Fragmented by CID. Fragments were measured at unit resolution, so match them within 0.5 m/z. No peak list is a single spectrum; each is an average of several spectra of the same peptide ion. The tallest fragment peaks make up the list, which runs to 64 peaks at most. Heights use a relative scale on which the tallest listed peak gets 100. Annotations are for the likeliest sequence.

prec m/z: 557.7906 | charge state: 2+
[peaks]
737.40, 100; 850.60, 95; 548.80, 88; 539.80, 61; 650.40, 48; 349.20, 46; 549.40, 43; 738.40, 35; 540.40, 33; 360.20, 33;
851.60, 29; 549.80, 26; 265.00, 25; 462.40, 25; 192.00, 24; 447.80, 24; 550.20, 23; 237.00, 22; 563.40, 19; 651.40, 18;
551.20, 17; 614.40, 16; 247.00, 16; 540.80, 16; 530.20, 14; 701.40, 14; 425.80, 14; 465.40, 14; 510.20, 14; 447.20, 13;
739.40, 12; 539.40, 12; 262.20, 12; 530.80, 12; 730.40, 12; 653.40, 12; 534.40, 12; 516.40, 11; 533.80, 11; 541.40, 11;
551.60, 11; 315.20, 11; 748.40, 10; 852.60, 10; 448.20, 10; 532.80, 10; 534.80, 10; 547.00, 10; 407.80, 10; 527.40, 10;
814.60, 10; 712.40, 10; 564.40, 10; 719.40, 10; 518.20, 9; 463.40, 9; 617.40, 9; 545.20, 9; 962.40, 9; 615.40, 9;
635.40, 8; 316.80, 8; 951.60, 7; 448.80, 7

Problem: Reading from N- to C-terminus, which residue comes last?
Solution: Arginine [R].

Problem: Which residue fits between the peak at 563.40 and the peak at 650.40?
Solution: The interval measures 87.00 and matches serine (S), residue mass 87.03.

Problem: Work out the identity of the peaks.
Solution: y2 +SR (262.20), y3 +S (349.20), y4 +I (462.40), y5 +T (563.40), y6 +S (650.40), y7 +S (737.40), y8 +I (850.60), y8^2 (425.80), y9 +T (951.60), b4 (465.40), b6 +ST (653.40), y6-18^2 (316.80), y7-18 (719.40), b3-18 (360.20), b4-18 (447.20), b5-18 (534.40), b6-18 (635.40), b7-18 (748.40), prec-18^2 (548.80), y4 isotope (463.40), y6 isotope (651.40), y7 isotope (738.40), y8 isotope (851.60)

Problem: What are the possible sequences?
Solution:
1. YTISSTISSR (99%)

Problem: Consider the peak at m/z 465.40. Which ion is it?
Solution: The peak at m/z 465.40 comes from b4, that is, the first 4 residues (YTIS), charge 1+.

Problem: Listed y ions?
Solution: y2, y3, y4, y5, y6, y7, y8 and y9.

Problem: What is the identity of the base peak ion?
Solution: m/z 737.40 is identified as y7, representing the last 7 residues (SSTISSR), charge 1+.

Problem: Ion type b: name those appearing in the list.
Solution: b4 and b6.